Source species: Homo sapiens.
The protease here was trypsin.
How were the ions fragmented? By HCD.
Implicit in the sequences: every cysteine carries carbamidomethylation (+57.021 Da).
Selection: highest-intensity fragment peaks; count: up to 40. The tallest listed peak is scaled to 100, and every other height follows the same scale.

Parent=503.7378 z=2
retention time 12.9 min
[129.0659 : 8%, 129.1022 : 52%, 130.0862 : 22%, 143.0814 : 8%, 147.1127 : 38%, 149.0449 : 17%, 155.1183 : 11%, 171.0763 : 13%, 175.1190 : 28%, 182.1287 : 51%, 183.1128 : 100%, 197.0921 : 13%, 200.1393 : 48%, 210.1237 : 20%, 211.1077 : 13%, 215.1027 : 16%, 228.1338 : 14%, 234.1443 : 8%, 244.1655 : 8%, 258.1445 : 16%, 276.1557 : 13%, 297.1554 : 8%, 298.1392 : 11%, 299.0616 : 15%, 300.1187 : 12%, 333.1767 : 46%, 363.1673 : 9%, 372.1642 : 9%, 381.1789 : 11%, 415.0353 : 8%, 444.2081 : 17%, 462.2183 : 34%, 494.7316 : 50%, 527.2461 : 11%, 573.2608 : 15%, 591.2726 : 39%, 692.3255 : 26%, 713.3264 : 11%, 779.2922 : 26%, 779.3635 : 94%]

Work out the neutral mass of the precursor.
That works out to 1005.461 Da: (m/z − 1.00728) × 2.

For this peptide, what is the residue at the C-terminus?
K = lysine.

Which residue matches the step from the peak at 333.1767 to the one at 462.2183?
The residue mass of glutamate (E) is 129.0426, which matches the gap of 129.0416.

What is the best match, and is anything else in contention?
  QVSTEEGEK [99%]

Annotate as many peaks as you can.
y1-H2O (129.1022); parent-H2O(2+) (494.7316); a2 (200.1393); y3 (333.1767); y1 (147.1127); y4 (462.2183); y1-NH3 (130.0862); b2-H2O (210.1237); y4-H2O (444.2081); y2-H2O (258.1445); b2 (228.1338); y2 (276.1557); b2-NH3 (211.1077); b5-H2O (527.2461); b3-NH3 (298.1392); b3-H2O (297.1554)